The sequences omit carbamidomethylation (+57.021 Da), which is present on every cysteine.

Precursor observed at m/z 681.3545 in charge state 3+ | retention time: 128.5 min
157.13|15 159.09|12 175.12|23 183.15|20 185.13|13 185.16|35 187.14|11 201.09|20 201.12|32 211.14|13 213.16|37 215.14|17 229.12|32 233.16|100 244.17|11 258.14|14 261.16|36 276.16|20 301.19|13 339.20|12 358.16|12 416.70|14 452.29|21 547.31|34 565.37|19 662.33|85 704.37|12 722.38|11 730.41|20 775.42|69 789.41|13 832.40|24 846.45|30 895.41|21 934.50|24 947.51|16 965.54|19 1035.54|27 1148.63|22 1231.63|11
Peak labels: 276.16 [y2 +EK] | 547.31 [y5 +SAI] | 662.33 [y6 +D] | 775.42 [y7 +L] | 846.45 [y8 +A] | 947.51 [y9 +T] | 261.16 [b2 +FL] | 722.38 [b7] | 258.14 [y2-H2O] | 1231.63 [y13-H2O] | 704.37 [b7-H2O] | 233.16 [a2] | 157.13 [internal AL-CO] | 185.13 [internal AL] | 201.12 [internal LD-CO] | 229.12 [internal LD]
Candidate: FLGGTFVASGGTTALDSAIEK, probability 90%
PTMs: none; Chemical formula: C91H144N22O31; Share of listed intensity explained: 54%; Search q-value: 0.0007; Protein: Ferredoxin oxidoreductase gamma subunit (forG2, O67231); Location: 171-191; Organism: Aquifex aeolicus; Measured neutral mass: 2041.042 Da; Order not shown by the fragments: F1-L2, G3-V7, A8-T12, S17-I19, E20-K21

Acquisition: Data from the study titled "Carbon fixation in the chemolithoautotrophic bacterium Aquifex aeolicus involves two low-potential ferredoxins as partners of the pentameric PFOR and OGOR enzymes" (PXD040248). Organism of origin: Aquifex aeolicus. Sample details: strain: VF5; material: cells; medium: SME mineral medium with thiosulfate under H2/CO2; time: late exponential phase; extract: total protein extract (5% SDS), S-Trap digestion. Enzyme used for proteolysis: trypsin. Precursors were fragmented using HCD; instrument: Q Exactive.